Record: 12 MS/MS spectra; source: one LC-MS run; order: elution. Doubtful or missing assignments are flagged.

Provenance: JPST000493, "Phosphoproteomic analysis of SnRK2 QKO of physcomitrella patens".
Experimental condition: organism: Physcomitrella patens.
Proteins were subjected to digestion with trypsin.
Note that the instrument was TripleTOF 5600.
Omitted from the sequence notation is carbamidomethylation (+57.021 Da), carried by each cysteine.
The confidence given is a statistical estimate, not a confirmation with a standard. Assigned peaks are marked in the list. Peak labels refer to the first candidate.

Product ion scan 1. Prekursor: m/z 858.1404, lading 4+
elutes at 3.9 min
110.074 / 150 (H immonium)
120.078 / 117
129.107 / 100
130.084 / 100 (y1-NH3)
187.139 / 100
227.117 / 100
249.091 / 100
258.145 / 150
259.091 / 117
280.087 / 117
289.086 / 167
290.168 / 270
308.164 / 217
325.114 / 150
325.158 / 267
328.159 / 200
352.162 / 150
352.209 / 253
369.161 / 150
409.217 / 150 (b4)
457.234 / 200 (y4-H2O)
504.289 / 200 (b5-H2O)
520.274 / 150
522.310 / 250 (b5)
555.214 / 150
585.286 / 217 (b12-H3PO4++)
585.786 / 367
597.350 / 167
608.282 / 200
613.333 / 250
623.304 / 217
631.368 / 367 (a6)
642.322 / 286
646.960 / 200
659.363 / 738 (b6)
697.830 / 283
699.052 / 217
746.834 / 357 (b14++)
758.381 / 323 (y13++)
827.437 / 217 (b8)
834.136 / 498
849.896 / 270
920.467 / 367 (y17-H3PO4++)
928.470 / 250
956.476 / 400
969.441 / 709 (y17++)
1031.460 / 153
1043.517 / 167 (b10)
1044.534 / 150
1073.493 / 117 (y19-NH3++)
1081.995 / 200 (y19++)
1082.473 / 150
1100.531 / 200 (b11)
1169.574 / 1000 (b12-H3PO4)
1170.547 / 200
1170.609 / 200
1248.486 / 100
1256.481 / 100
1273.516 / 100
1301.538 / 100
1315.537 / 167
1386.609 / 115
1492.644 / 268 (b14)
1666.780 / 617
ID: TLHGLHPAESGS[Phospho]PQPGST[Phospho]PNRELNVM[Oxidation]AEQAK
Probability: 0.60
Could also be: TLHGLHPAESGS[Phospho]PQPGS[Phospho]TPNRELNVM[Oxidation]AEQAK (confidence 0.25)
Precursor neutral mass: 3428.532 Da

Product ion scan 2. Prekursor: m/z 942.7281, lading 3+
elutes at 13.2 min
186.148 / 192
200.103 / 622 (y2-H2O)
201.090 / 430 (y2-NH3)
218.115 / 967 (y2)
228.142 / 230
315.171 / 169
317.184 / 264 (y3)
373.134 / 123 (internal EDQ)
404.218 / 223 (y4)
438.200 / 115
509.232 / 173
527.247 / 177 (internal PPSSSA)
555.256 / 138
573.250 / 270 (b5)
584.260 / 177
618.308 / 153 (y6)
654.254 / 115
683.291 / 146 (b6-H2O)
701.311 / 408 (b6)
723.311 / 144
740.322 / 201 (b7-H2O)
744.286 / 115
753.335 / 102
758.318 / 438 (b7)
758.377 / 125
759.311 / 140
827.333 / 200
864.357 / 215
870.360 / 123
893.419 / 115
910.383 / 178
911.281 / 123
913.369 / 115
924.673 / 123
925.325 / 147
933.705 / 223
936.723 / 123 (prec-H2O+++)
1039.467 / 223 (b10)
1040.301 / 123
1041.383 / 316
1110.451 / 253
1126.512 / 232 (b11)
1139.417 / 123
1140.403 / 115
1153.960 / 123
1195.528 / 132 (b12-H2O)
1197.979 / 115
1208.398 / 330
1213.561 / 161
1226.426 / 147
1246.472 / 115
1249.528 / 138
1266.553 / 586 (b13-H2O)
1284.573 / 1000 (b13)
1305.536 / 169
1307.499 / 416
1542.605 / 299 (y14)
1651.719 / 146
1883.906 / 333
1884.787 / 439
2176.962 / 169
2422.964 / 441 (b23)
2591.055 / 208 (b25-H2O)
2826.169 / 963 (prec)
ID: TVEDQQGPPSSSAPEAS[Phospho]PM[Oxidation]SEDVSVQA
Probability: 0.80
Could also be: TVEDQQGPPSSSAPEASPM[Oxidation]S[Phospho]EDVSVQA (confidence 0.10)
Precursor neutral mass: 2825.162 Da

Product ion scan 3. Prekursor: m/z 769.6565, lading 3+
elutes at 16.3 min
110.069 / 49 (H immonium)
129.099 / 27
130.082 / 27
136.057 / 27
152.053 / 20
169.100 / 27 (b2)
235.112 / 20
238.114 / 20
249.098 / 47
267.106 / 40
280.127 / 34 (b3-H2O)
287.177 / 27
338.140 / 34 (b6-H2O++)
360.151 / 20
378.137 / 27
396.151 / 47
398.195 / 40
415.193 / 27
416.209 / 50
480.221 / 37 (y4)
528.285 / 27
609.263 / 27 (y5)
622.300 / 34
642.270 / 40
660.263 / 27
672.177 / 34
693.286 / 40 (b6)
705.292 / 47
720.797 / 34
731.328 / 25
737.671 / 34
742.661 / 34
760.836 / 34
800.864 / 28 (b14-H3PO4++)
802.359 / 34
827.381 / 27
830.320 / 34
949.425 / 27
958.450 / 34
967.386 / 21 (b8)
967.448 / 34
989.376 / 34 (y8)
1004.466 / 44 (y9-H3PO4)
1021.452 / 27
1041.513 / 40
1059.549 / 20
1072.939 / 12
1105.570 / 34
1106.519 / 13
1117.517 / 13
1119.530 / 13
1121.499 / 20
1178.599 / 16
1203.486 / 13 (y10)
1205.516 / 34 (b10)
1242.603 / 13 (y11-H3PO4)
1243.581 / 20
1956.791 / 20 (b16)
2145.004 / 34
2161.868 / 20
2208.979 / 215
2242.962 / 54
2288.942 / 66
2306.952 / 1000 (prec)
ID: APEHEEHHHTLS[Phospho]NVEEGM[Oxidation]K
Probability: 0.90
Could also be: none found
Molecular formula: C92H140N29O37PS; Explained intensity: 47%; Precursor neutral mass: 2305.948 Da

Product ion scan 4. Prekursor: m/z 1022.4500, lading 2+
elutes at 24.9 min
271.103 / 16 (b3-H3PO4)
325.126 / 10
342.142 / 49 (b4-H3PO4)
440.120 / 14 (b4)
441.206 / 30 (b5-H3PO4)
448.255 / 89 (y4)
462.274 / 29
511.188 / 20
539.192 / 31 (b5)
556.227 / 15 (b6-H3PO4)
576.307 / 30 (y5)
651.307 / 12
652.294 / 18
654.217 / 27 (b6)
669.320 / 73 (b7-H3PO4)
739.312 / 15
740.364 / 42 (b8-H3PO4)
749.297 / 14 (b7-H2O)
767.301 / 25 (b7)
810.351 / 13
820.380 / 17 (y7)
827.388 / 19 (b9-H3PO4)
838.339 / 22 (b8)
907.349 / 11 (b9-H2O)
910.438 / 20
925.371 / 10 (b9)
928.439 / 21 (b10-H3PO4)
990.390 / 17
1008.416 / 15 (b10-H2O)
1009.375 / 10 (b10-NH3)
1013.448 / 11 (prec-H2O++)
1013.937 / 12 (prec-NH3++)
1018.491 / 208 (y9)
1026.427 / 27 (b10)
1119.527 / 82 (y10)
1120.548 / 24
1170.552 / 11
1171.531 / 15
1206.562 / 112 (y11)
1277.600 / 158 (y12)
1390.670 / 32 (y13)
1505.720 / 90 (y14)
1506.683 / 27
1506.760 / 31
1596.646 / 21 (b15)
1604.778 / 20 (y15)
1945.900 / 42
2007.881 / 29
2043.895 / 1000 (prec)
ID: S[Phospho]NSAVDIASTPTEDQPGFK
Probability: 0.65
Could also be: SNS[Phospho]AVDIASTPTEDQPGFK (confidence 0.30)
Precursor neutral mass: 2042.885 Da

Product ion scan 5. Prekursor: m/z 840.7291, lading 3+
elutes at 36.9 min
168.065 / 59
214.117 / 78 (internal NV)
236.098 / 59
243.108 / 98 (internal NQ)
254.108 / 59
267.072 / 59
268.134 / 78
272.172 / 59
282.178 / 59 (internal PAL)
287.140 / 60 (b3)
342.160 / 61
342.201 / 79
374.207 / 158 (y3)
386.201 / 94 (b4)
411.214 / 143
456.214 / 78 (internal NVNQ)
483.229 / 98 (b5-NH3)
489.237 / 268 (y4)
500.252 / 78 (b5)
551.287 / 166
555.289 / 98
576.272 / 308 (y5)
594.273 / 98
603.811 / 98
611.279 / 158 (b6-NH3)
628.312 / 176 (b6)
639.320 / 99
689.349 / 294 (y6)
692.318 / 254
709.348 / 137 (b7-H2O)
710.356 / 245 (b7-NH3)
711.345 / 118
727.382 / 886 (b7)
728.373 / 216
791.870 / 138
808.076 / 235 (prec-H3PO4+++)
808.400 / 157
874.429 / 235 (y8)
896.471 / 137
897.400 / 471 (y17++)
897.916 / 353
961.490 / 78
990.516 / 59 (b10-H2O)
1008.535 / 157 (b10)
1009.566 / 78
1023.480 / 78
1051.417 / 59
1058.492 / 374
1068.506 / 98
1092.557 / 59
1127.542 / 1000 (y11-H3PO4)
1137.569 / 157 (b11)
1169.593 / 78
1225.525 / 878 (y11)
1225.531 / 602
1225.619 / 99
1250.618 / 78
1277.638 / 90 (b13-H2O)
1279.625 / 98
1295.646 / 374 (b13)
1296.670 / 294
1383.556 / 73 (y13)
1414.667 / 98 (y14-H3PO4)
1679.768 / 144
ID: TANVNQVPALESAPSS[Phospho]GQLSDAQR
Probability: 0.75
Could also be: TANVNQVPALESAPS[Phospho]SGQLSDAQR (confidence 0.25)
Precursor neutral mass: 2519.165 Da

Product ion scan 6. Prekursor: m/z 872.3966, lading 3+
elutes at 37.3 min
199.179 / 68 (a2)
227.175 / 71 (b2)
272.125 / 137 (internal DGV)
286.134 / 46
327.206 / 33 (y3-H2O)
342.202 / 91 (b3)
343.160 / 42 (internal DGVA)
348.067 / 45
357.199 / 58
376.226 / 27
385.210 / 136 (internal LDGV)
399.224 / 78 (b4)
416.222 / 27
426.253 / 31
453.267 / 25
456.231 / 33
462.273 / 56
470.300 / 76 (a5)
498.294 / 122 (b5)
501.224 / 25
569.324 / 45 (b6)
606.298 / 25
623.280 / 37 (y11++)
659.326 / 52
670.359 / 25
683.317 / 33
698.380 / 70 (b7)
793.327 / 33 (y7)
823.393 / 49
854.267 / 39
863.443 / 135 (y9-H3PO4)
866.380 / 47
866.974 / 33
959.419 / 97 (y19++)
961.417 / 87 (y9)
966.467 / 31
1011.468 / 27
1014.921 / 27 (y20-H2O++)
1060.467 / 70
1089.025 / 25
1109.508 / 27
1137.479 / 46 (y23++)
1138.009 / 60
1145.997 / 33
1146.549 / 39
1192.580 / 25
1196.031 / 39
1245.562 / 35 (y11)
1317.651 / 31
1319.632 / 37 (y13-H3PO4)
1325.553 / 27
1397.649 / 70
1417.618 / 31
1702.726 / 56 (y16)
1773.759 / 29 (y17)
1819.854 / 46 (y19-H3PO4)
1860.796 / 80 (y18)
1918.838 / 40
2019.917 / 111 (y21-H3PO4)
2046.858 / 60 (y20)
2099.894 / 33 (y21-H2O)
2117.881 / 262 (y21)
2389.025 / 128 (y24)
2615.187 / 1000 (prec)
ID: ILDGVAEGSAGLDGDFHPAHSGS[Phospho]PTK
Probability: 0.65
Could also be: ILDGVAEGSAGLDGDFHPAHSGSPT[Phospho]K (confidence 0.20); ILDGVAEGSAGLDGDFHPAHS[Phospho]GSPTK (confidence 0.15)
Precursor neutral mass: 2614.168 Da

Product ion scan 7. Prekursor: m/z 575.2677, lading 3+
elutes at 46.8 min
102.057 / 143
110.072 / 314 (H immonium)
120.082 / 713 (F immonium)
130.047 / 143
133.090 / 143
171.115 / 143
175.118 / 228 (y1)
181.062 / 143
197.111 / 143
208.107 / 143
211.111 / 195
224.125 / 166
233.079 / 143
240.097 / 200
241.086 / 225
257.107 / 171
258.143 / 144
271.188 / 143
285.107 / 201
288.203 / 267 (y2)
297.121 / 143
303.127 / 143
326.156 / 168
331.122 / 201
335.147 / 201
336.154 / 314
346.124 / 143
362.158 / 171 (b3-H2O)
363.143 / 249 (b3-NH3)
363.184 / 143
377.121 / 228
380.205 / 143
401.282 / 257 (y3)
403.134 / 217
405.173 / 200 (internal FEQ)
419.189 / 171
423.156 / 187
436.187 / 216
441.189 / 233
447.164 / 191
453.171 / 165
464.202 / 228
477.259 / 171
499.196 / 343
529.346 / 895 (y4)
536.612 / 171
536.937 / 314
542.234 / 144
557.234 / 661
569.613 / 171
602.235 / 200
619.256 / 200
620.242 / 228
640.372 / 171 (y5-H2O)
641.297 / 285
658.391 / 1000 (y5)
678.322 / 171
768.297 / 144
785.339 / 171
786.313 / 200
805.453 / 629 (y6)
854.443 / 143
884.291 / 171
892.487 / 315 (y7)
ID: QNHTSS[Phospho]PSFEQLIR
Probability: 0.70
Could also be: QNHTS[Phospho]SPSFEQLIR (confidence 0.20); QNHT[Phospho]SSPSFEQLIR (confidence 0.05)
Precursor neutral mass: 1722.781 Da

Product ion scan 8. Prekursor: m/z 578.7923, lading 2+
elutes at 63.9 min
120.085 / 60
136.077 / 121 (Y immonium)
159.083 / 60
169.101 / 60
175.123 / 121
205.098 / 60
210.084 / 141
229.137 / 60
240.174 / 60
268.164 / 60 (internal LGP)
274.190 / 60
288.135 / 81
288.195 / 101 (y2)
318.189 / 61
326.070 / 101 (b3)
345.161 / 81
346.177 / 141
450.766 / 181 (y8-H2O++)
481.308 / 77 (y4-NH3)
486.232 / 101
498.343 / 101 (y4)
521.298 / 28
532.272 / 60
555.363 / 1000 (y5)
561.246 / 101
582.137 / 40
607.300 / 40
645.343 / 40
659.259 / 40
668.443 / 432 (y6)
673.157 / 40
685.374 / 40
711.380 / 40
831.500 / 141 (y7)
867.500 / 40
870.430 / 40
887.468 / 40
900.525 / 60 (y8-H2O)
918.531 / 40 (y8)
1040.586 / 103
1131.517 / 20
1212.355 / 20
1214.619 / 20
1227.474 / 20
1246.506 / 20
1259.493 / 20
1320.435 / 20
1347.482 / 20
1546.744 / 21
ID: GT[Phospho]SYLGPLIR
Probability: 0.50
Could also be: GTS[Phospho]YLGPLIR (confidence 0.50)
Precursor neutral mass: 1155.570 Da

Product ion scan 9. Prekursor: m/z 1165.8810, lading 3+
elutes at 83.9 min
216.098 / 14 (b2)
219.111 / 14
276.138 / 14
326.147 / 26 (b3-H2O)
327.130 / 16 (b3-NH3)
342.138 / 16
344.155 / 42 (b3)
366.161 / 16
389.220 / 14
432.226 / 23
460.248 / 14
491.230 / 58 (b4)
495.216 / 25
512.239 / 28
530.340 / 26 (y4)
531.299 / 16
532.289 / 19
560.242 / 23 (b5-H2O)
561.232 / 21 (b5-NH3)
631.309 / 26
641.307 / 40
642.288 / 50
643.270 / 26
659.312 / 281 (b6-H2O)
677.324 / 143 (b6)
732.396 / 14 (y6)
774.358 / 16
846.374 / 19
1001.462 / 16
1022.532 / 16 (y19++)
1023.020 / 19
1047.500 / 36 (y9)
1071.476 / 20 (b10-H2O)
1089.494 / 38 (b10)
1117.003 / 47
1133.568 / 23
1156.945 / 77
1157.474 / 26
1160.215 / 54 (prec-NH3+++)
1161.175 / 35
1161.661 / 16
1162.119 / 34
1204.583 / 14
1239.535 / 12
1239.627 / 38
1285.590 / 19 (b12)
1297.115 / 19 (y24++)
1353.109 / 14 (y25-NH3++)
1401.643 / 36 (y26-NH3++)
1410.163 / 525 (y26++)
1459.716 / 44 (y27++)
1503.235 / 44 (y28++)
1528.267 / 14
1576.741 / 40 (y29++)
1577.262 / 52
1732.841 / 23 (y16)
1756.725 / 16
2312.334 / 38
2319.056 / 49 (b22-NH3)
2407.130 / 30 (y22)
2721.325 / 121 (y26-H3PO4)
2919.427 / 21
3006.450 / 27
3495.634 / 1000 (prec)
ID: NTQFSVPEDAPVS[Phospho]PTLNSSNGLLGEESDLNRK
Probability: 0.85
Could also be: none found
Molecular formula: C144H232N41O58P; Explained intensity: 76%; Precursor neutral mass: 3494.621 Da

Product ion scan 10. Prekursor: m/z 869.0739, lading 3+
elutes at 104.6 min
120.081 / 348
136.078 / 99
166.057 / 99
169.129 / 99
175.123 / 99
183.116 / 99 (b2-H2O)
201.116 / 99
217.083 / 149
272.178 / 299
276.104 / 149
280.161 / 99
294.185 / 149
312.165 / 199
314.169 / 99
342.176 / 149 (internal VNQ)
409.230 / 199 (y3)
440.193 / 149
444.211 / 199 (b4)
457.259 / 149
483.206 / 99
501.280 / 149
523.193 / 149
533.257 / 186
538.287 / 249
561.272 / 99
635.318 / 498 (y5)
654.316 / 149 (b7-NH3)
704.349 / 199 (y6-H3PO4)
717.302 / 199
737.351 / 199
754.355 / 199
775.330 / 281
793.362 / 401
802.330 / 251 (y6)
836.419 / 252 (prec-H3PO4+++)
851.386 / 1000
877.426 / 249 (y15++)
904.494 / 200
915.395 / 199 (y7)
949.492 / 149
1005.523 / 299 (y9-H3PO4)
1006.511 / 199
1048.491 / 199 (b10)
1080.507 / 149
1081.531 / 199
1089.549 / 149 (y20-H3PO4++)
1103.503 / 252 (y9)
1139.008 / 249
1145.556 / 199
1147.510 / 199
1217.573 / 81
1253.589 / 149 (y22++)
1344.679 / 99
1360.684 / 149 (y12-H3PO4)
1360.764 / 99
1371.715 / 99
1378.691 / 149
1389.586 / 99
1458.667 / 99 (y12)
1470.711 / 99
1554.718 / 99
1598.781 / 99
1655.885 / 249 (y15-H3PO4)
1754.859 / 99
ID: VTENGGLT[Phospho]PVVNQLTSLS[Phospho]PEHPR
Probability: 0.90
Could also be: VT[Phospho]ENGGLTPVVNQLTSLS[Phospho]PEHPR (confidence 0.05)
Molecular formula: C105H175N31O42P2; Explained intensity: 33%; Precursor neutral mass: 2604.200 Da

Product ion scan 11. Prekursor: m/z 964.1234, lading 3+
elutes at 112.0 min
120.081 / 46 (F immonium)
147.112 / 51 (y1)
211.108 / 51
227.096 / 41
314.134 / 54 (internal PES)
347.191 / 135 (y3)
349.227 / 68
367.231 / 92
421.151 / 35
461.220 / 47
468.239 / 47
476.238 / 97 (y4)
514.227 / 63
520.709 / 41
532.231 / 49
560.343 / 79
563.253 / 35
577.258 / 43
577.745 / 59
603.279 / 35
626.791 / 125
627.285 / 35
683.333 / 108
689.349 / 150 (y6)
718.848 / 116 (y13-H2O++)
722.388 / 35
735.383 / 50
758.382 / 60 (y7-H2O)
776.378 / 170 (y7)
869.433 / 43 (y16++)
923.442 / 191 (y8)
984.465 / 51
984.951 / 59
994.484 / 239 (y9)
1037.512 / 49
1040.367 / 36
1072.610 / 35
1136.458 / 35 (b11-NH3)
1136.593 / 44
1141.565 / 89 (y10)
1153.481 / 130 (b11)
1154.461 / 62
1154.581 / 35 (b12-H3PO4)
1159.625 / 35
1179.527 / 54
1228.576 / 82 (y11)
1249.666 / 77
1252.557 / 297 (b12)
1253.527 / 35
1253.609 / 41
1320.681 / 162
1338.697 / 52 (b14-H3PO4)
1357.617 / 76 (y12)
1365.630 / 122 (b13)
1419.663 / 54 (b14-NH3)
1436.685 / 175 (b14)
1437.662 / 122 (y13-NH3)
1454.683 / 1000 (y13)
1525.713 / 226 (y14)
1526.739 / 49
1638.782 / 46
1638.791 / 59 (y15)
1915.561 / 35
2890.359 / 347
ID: GVSSATS[Phospho]QNQIVIAPESFAFSNVEAEK
Probability: 0.75
Could also be: GVSS[Phospho]ATSQNQIVIAPESFAFSNVEAEK (confidence 0.10); GVS[Phospho]SATSQNQIVIAPESFAFSNVEAEK (confidence 0.05); GVSSAT[Phospho]SQNQIVIAPESFAFSNVEAEK (confidence 0.05)
Precursor neutral mass: 2889.348 Da

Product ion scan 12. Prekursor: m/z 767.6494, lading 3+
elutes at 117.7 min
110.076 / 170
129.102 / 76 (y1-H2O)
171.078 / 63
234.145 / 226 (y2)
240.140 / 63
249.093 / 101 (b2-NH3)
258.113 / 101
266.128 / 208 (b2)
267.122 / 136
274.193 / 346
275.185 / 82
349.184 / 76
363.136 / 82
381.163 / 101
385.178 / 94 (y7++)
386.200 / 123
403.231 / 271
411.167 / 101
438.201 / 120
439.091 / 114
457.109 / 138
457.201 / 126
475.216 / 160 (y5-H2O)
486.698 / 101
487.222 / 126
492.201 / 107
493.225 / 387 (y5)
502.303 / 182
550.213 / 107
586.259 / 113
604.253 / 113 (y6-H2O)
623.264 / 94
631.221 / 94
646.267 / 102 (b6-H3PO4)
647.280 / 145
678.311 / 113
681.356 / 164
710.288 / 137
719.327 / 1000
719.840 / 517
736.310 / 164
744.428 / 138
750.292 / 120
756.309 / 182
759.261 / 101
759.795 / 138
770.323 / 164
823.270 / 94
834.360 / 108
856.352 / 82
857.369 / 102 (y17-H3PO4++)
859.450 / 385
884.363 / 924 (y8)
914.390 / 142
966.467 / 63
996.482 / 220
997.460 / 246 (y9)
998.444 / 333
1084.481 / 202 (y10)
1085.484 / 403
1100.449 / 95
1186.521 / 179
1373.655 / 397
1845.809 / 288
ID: HQHSSS[Phospho]LDGSTSLDFEGSDSK
Probability: 0.25
Could also be: HQHS[Phospho]SSLDGSTSLDFEGSDSK (confidence 0.20); HQHSS[Phospho]SLDGSTSLDFEGSDSK (confidence 0.20); HQHSSSLDGS[Phospho]TSLDFEGSDSK (confidence 0.20)
Precursor neutral mass: 2299.926 Da